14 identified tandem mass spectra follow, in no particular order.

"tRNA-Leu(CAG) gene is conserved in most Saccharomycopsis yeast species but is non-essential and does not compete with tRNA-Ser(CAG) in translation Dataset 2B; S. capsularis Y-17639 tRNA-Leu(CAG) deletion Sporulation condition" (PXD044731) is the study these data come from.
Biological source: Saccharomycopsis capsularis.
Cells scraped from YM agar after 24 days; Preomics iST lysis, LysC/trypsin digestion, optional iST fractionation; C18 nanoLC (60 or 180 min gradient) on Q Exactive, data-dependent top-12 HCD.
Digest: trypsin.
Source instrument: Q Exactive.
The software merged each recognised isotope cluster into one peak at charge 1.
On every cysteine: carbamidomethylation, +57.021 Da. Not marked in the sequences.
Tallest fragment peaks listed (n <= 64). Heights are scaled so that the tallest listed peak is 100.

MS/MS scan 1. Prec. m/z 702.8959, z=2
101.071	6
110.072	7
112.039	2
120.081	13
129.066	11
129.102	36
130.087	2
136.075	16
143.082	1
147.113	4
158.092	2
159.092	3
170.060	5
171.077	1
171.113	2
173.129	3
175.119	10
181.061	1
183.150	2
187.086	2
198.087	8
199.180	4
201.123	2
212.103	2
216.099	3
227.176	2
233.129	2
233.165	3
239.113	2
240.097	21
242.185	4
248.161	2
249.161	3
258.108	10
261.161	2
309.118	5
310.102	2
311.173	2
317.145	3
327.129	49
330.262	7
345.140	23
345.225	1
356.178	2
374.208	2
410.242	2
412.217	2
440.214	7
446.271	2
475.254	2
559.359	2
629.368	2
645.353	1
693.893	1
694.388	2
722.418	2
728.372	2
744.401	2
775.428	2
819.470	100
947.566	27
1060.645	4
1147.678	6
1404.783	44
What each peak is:
101.07: imm Q
136.08: imm Y
158.09: y1-NH3
171.11: internal AV
173.13: internal SL-CO
175.12: y1
198.09: internal QS-H2O
201.12: internal SL
216.10: internal QS
240.10: b2-H2O
242.19: internal LK
258.11: b2
317.15: a3
327.13: b3-H2O
345.14: b3
345.23: y3
374.21: internal PYL
410.24: y7^2
440.21: b4-H2O
446.27: y4
475.25: internal PYLT
559.36: y5
629.37: y11-H2O^2
693.89: p-H2O^2
694.39: p-NH3^2
722.42: y6
819.47: y7
947.57: y8
1060.65: y9
1147.68: y10
1404.78: p
Peptide candidates:
#1 (+42.01)-SQSLKPYLTAVR [0.99]

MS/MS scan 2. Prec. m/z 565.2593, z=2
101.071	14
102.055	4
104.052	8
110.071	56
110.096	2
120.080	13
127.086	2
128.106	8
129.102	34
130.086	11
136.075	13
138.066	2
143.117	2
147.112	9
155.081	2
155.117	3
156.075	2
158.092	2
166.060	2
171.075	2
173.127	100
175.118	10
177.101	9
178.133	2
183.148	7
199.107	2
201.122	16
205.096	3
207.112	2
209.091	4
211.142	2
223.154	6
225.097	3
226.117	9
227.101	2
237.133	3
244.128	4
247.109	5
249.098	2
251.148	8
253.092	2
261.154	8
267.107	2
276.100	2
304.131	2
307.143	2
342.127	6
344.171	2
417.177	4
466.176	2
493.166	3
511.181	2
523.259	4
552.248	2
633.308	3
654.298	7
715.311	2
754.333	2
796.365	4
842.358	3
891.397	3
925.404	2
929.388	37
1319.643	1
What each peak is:
104.05: imm M
136.08: imm Y
158.09: y1-NH3
173.13: a2
175.12: y1
201.12: b2
226.12: internal VSG-H2O
244.13: internal VSG
276.10: internal SGM
523.26: y4
654.30: y5
842.36: y7
929.39: y8
Peptide candidates:
#1 TVSGMMNYAR [0.99]

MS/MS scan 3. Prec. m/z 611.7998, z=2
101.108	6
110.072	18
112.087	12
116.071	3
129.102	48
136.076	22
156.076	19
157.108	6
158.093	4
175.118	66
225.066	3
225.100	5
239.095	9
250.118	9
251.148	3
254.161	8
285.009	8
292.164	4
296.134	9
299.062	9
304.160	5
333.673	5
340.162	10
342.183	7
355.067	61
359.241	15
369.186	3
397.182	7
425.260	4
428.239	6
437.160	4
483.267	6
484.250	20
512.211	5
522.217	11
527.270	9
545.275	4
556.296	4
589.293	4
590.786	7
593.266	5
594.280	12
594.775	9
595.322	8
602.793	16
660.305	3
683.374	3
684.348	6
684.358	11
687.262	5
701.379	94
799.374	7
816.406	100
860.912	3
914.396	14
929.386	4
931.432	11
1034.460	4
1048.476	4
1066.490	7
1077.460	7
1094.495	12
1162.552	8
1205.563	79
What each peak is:
101.11: a1
112.09: imm R-NH3
136.08: imm Y
157.11: y1-H2O
158.09: y1-NH3
175.12: y1
292.16: b2
428.24: y3-NH3
522.22: b4
527.27: internal QQNR
556.30: y4-NH3
602.79: p-H2O^2
684.36: y5-NH3
701.38: y5
799.37: y6-NH3
816.41: y6
914.40: y7-NH3
931.43: y7
1048.48: b8
1077.46: y8-NH3
1094.50: y8
Peptide candidates:
#1 KYDDQQNRR [0.99]

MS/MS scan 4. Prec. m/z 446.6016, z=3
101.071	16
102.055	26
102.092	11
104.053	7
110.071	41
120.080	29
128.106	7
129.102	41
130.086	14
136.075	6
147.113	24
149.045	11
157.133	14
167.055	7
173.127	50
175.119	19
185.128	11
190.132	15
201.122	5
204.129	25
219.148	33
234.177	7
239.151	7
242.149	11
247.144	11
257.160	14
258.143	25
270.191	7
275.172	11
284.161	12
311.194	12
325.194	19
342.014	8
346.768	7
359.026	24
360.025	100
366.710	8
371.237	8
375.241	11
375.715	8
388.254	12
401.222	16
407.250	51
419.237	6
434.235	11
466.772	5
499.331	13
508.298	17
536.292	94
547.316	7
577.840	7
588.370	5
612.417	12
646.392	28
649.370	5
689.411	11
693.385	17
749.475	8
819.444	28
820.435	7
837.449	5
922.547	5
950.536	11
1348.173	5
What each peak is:
101.07: imm Q
102.06: imm E
110.07: imm H
129.10: y1-H2O
130.09: y1-NH3
147.11: y1
204.13: b3^2
257.16: y2-H2O
258.14: y2-NH3
270.19: b2
275.17: y2
325.19: b5^2
366.71: b6-H2O^2
375.72: b6^2
388.25: y3
407.25: b3
419.24: b7^2
466.77: b8-H2O^2
508.30: a4
536.29: b4
588.37: y5
649.37: b5
689.41: y6
819.44: b7-H2O
820.44: b7-NH3
837.45: b7
922.55: a8
950.54: b8
Peptide candidates:
#1 RIHELTSLIQK [0.99]

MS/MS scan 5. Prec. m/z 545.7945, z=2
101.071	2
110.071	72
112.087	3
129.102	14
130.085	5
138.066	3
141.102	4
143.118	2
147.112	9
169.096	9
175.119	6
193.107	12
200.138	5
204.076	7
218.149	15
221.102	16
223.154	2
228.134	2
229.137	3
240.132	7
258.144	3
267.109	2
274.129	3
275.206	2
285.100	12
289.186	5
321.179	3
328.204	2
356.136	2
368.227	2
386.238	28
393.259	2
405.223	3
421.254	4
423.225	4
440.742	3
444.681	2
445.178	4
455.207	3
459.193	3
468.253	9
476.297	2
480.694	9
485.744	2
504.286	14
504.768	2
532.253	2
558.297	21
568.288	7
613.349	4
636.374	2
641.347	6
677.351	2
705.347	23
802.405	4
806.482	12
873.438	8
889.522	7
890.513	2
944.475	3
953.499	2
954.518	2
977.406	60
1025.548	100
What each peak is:
110.07: imm H
129.10: y1-H2O
130.09: y1-NH3
147.11: y1
200.14: y2-H2O
218.15: y2
221.10: b2-CH4SO
240.13: internal PAA
285.10: b2
289.19: y3
356.14: b3
368.23: y7^2
386.24: y4
421.25: internal AVLH
455.21: b4
568.29: b5
636.37: y6
641.35: b6-CH4SO
677.35: a6
705.35: b6
802.41: b7
806.48: y8
873.44: b8
889.52: y9-CH4SO
944.48: b9
Peptide candidates:
#1 HM(+15.99)AVLHPAAK [0.99]

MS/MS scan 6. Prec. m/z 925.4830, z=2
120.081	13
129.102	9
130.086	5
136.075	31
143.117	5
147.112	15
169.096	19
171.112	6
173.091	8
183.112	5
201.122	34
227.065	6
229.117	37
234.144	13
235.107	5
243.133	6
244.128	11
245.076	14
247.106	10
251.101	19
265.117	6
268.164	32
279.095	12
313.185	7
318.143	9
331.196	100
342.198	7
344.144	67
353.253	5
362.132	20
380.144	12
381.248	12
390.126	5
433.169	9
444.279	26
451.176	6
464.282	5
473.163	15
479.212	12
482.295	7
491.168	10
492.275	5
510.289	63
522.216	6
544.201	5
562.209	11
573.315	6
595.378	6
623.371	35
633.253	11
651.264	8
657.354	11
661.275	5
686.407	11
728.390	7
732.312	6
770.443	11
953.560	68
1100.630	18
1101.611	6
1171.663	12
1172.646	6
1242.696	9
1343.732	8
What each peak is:
120.08: imm F
129.10: y1-H2O
130.09: y1-NH3
136.08: imm Y
143.12: internal AV-CO
147.11: y1
169.10: internal PA
171.11: internal AV
173.09: internal TA
201.12: a2
227.07: internal ED-H2O
229.12: b2
234.14: y2
243.13: internal LE
244.13: internal TAA
245.08: internal ED
247.11: internal YT-H2O
251.10: internal DY-CO
265.12: internal YT
268.16: internal PAV
279.10: internal DY
313.19: y3-H2O
331.20: y3
342.20: internal VLE
344.14: b3
362.13: internal DYT-H2O
380.14: internal DYT
381.25: internal PAVL
444.28: y4
451.18: internal DYTA
510.29: internal PAVLE
573.32: y5
623.37: internal PAVLEI
661.28: b6-H2O
686.41: y6
732.31: b7-H2O
953.56: y9
1100.63: y10
1171.66: y11
1242.70: y12
Peptide candidates:
#1 VEDYTAAFPAVLEIPSK [0.99]

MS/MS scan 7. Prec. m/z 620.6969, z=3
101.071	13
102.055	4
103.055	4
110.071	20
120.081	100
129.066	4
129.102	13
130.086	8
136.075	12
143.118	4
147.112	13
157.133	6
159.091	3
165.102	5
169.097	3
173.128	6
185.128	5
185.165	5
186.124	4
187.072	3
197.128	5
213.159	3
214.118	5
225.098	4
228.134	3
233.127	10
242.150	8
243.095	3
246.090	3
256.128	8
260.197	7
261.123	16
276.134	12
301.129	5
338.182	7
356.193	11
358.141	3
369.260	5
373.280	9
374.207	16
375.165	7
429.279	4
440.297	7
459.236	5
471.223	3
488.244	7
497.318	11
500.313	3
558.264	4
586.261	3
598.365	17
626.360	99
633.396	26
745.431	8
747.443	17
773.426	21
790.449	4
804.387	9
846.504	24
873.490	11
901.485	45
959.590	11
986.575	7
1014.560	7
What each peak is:
101.07: imm Q
102.06: imm E
120.08: b2-NH3^2
129.07: internal AG
129.10: y1-H2O
130.09: y1-NH3
136.08: imm Y
147.11: y1
157.13: internal LA-CO
185.13: internal LA
185.17: internal VL-CO
186.12: internal VN-CO
187.07: internal GE
213.16: internal VL
214.12: internal VN
233.13: internal PY-CO
242.15: internal QI
260.20: y2
261.12: internal PY
276.13: internal FQ
369.26: b3
373.28: y3
374.21: internal PYL
375.17: internal NPY
440.30: b4
497.32: b5
598.37: a6
626.36: b6
633.40: y5
745.43: a7
747.44: y6
773.43: b7
846.50: y7
873.49: a8
901.49: b8
959.59: y8
Peptide candidates:
#1 RVLAGEFQIVNPYLLK [0.99]

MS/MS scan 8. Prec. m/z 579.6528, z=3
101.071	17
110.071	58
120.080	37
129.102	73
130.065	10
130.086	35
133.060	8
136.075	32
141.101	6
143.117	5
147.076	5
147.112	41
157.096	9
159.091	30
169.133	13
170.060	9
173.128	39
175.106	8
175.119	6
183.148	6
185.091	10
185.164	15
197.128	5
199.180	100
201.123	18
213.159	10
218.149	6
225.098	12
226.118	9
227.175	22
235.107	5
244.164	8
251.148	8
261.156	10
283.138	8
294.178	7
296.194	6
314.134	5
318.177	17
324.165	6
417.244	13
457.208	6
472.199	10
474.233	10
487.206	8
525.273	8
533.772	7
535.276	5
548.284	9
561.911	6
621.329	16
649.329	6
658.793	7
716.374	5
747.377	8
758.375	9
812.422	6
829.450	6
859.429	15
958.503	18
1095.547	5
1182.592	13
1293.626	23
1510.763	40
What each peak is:
101.07: imm Q
110.07: imm H
120.08: imm F
129.10: y1-H2O
130.09: y1-NH3
147.11: y1
157.10: internal VG
173.13: internal LS-CO
199.18: a2
201.12: internal LS
225.10: internal SH
227.18: b2
261.16: y2
296.19: b3-H2O
318.18: y3
324.17: internal SHV
417.24: y4
548.28: y10^2
621.33: y6
747.38: y14-NH3^2
758.38: y7
812.42: y15^2
859.43: y8
958.50: y9
1095.55: y10
1182.59: y11
1293.63: y12-NH3
1510.76: y14
Peptide candidates:
#1 ILSIQSHVTHGFVGNK [0.99]

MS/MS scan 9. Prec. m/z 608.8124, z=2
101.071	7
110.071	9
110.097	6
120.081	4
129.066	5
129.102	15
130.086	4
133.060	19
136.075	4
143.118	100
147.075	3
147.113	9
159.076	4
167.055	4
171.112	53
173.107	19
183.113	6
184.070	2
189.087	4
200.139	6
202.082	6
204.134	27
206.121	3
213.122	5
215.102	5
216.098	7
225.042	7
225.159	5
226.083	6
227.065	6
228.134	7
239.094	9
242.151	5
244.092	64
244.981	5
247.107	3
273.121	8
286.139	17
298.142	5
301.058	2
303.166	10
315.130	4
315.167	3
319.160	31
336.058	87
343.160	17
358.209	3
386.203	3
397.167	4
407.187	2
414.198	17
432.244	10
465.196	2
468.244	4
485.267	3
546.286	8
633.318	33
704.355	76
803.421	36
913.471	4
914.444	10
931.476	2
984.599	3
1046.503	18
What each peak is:
101.07: imm Q
129.10: y1-H2O
130.09: y1-NH3
143.12: a2
147.11: y1
159.08: internal AS
171.11: b2
184.07: internal SN-H2O
200.14: internal QV-CO
202.08: internal SN
204.13: y2
215.10: internal VD
216.10: internal DQ-CO
228.13: internal QV
244.09: internal DQ
273.12: internal ASN
286.14: b3
315.17: internal SNI
319.16: y3
343.16: internal VDQ
386.20: a4
397.17: b4-NH3
414.20: b4
432.24: y4
546.29: y5
633.32: y6
704.36: y7
803.42: y8
913.47: y9-H2O
931.48: y9
1046.50: y10
Peptide candidates:
#1 AVDQVASNIDGK [0.99]

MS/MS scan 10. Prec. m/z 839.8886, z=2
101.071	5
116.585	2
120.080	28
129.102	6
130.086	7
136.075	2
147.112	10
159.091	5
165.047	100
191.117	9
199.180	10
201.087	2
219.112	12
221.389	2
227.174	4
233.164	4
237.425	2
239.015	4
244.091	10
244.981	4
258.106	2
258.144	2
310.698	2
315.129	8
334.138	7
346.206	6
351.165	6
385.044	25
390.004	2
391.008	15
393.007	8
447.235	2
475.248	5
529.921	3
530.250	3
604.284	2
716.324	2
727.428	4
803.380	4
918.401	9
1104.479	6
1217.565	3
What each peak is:
101.07: imm Q
120.08: imm F
129.10: y1-H2O
130.09: y1-NH3
147.11: y1
159.09: imm W
191.12: a2
219.11: b2
258.14: y2-NH3
315.13: internal ADQ
334.14: b3
346.21: y3
475.25: y4
604.28: y5
803.38: y7
918.40: y8
1104.48: y9
1217.57: y10
Peptide candidates:
#1 FADQLWDAQEEAQK [0.99]

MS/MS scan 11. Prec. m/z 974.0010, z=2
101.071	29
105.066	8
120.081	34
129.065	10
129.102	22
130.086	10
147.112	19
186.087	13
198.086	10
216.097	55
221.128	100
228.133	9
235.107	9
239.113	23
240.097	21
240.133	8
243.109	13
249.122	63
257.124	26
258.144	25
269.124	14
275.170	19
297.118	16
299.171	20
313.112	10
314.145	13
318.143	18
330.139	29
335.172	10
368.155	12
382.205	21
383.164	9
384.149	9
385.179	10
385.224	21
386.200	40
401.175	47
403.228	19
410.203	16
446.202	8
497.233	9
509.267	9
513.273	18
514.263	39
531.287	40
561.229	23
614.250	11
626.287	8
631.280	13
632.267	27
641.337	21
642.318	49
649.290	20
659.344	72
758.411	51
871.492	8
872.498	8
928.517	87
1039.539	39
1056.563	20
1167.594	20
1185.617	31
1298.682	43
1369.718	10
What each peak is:
101.07: imm Q
120.08: imm F
129.10: y1-H2O
130.09: y1-NH3
147.11: y1
186.09: internal NA
198.09: internal SQ-H2O
216.10: internal SQ
221.13: a2
228.13: internal VQ
235.11: internal FS
243.11: internal QN
249.12: b2
257.12: internal QQ
258.14: y2-NH3
275.17: y2
299.17: internal NAI
314.15: internal QNA
318.14: b3-H2O
330.14: internal SQN
385.18: internal QQQ
386.20: y3-NH3
401.18: internal SQNA
403.23: y3
446.20: b4-H2O
513.27: y4-H2O
514.26: y4-NH3
531.29: y4
561.23: b5-NH3
631.28: b6-H2O
632.27: b6-NH3
641.34: y11-NH3^2
642.32: y5-NH3
649.29: b6
659.34: y5
758.41: y6
871.49: y7
872.50: y7+i
928.52: y8
1039.54: y9-NH3
1185.62: y10
Peptide candidates:
#1 TFSQNAIEQGLVQQQQK [0.99]

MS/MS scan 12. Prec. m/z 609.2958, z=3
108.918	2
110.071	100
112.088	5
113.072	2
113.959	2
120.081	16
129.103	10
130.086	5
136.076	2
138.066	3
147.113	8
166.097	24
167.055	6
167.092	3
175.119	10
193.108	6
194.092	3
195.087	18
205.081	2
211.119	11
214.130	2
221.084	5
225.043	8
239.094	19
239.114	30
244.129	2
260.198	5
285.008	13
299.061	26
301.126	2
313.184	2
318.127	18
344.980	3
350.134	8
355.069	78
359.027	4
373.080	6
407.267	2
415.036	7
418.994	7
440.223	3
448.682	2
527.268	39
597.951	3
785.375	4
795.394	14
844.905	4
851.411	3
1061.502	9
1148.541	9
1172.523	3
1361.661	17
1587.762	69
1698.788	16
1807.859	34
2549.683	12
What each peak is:
110.07: imm H
112.09: imm R-NH3
120.08: imm F
136.08: imm Y
175.12: y1
211.12: a2
214.13: internal GR
239.11: b2
440.22: internal PEGR
527.27: y4
785.38: y13-H2O^2
844.91: y14^2
1148.54: y9
1361.66: y11
1587.76: y13
Peptide candidates:
#1 HTPEGRPYFVDHNTR [0.90]

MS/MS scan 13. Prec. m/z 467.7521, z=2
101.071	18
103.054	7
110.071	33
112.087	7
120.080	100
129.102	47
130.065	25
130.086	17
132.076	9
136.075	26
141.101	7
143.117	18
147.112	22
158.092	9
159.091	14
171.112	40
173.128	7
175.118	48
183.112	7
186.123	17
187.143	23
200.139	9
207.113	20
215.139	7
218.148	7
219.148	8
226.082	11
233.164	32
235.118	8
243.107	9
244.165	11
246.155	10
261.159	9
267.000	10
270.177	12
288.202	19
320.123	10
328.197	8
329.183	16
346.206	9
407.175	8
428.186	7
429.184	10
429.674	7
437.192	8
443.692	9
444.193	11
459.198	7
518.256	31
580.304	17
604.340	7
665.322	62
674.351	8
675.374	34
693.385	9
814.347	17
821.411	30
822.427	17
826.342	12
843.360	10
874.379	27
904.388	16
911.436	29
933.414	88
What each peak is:
101.07: imm Q
120.08: imm F
129.10: y1-H2O
130.09: y1-NH3
143.12: a2
147.11: y1
171.11: b2
200.14: y2-H2O
218.15: y2
270.18: b3
320.12: internal FGD
328.20: y3-H2O
329.18: y3-NH3
346.21: y3
518.26: y5
665.32: y6
821.41: y8
Peptide candidates:
#1 IGVFGDQAK [0.99]

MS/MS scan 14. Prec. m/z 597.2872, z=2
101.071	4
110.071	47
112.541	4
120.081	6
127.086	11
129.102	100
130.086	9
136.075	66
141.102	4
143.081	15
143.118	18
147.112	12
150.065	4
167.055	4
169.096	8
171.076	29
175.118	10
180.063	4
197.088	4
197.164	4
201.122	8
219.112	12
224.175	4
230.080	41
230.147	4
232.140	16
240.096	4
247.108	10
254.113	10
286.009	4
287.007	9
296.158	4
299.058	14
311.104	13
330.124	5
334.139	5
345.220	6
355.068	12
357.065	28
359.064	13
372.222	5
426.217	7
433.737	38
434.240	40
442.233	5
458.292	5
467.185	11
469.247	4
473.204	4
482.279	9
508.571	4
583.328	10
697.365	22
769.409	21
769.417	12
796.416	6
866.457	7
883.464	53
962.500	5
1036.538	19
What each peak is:
110.07: imm H
136.08: imm Y
175.12: y1
232.14: y2
247.11: b2-CH4SO
311.10: b2
334.14: b3-CH4SO
345.22: y3
442.23: y8^2
473.20: b8-NH3^2
482.28: y4
583.33: y5
697.37: y6
866.46: y8-NH3
883.46: y8
Peptide candidates:
#1 YM(+15.99)SVNTHLGR [0.99]